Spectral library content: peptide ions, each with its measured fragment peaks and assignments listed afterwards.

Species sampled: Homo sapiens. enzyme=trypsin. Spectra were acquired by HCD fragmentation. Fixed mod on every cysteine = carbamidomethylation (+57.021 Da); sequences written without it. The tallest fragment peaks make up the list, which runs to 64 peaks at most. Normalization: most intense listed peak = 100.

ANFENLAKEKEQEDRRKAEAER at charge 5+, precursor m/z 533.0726
101.07	13	Imm-Q
102.06	24	Imm-E
110.07	33	?
112.09	9	Imm-R-NH3
120.08	88	Imm-F
129.07	7	?
129.10	100	?
130.09	8	?
136.08	18	?
141.07	33	?
143.12	21	?
147.11	10	?
158.09	8	a2
169.06	28	b2-NH3
175.12	47	y1
181.10	14	?
186.09	29	b2
200.14	17	?
217.10	9	?
225.04	8	?
228.13	8	?
234.12	12	?
239.10	13	?
240.14	9	?
245.09	13	?
249.12	23	?
277.12	14	?
288.13	10	?
339.20	22	y8+++
377.54	12	y9+++
380.73	11	?
391.16	8	int. NFE
463.24	8	y11+++
494.27	7	?
499.95	21	?
508.29	24	y8++
511.30	8	?
548.95	9	y13+++
550.79	11	?
551.04	13	?
574.29	10	?
578.55	13	?
578.80	18	?
579.05	14	?
586.30	9	?
591.97	15	y14+++
619.82	14	?
620.07	22	?
620.32	19	?
628.99	9	?
634.67	23	y15+++
639.82	8	?
640.07	10	?
644.08	12	?
644.33	23	?
644.57	12	?
652.67	11	?
658.35	45	y16+++
671.33	9	b6-H2O
696.04	15	y17+++
728.38	22	?
734.05	24	y18+++
771.40	19	?
777.07	15	y19+++
Confidence: 0.99

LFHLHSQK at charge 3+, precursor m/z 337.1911
120.08	76	Imm-F
129.10	82	y1-H2O
130.09	28	y1-NH3
136.08	19	?
147.11	39	y1
166.06	34	?
175.12	17	?
178.13	8	?
212.12	15	?
216.10	11	?
223.11	17	?
223.16	35	?
225.10	20	?
233.16	28	a2
234.12	7	?
240.13	14	?
246.64	7	?
250.13	6	y4++
251.15	61	?
254.14	6	?
257.14	35	?
257.16	12	y2-H2O
268.11	34	?
275.17	10	y2
285.13	100	?
298.66	15	?
301.13	6	?
309.16	8	?
312.18	7	?
313.20	6	?
320.17	16	?
327.17	8	?
345.18	6	y3-NH3
353.16	13	int. HSQ
357.69	10	?
362.20	52	y3
366.18	14	?
366.20	10	y6-H2O++
366.69	8	y6-NH3++
370.20	35	?
371.17	7	?
375.21	60	y6++
388.21	12	int. HLH
398.22	38	b3
398.29	16	?
416.20	7	?
426.28	18	?
448.74	15	y7++
457.23	7	?
459.25	17	?
466.24	8	int. LHSQ
475.24	6	int. HLHS
481.25	19	y4-H2O
499.26	45	y4
507.28	6	?
535.28	6	int. FHLH
554.38	6	?
585.29	6	?
594.34	8	y5-H2O
596.30	7	?
603.30	7	?
612.35	51	y5
622.31	6	?
749.41	8	y6
Confidence: 0.99